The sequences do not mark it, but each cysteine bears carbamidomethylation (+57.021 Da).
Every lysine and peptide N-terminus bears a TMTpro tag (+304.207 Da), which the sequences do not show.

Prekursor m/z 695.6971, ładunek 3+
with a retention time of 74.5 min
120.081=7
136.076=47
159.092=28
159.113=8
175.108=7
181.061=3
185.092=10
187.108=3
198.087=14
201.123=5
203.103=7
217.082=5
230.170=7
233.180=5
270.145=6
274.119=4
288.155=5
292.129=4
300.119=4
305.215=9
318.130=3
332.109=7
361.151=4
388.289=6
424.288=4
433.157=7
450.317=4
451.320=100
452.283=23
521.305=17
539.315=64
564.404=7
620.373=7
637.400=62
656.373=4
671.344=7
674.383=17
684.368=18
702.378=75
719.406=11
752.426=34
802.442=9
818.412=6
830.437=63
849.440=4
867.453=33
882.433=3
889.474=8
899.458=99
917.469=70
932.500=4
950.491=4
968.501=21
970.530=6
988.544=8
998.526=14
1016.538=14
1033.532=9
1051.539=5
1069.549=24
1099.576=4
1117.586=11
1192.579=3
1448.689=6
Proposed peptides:
1) FSYQSVTTDDWK, probability 99%
Modifications: only the fixed ones
Formula: C83[13C]14H143N17[15N]4O29
Monoisotopic mass: 2084.0712 Da
Intensity explained: 90%
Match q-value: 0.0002
Species: Rattus norvegicus
Neutral mass: 2084.069 Da
Order taken from the database: none
Annotated peaks: 451.320 = y1+; 899.458 = b5-H2O+; 702.378 = b3+; 917.469 = b5+; 539.315 = b2+; 830.437 = b4+; 637.400 = y2+; 136.076 = Y immonium; 752.426 = y3+; 867.453 = y4+; 159.092 = W immonium; 1069.549 = y6+; 452.283 = b1+; 968.501 = y5+; 684.368 = b3-H2O+; 521.305 = b2-H2O+; 674.383 = a3+; 998.526 = b6-H2O+; 1016.538 = b6+; 1117.586 = b7+; 185.092 = internal TT-H2O; 305.215 = tag ion; 802.442 = a4+; 889.474 = a5+; 159.113 = internal SV-CO; 988.544 = a6+; 332.109 = internal TDD; 620.373 = y2-NH3+; 203.103 = internal TT; 433.157 = internal TTDD; 120.081 = F immonium; 175.108 = internal TT-CO; 270.145 = internal SVT-H2O; 1448.689 = b10+; 1051.539 = y6-H2O+; 288.155 = internal SVT; 201.123 = internal VT; 217.082 = internal TD; 849.440 = y4-H2O+; 950.491 = y5-H2O+; 1099.576 = b7-H2O+; 292.129 = internal YQ; 424.288 = a1+; 300.119 = internal TTD-H2O; 187.108 = internal SV; 318.130 = internal TTD

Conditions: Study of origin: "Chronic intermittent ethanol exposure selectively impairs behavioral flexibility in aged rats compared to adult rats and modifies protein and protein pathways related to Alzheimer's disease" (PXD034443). Species: Rattus norvegicus. Experimental condition: material: hippocampus; time: aged (70 weeks old at start); tmt mix: ethanol gavage and water gavage rats; fraction: 6. The sample was digested using trypsin. Data were collected on Q Exactive HF.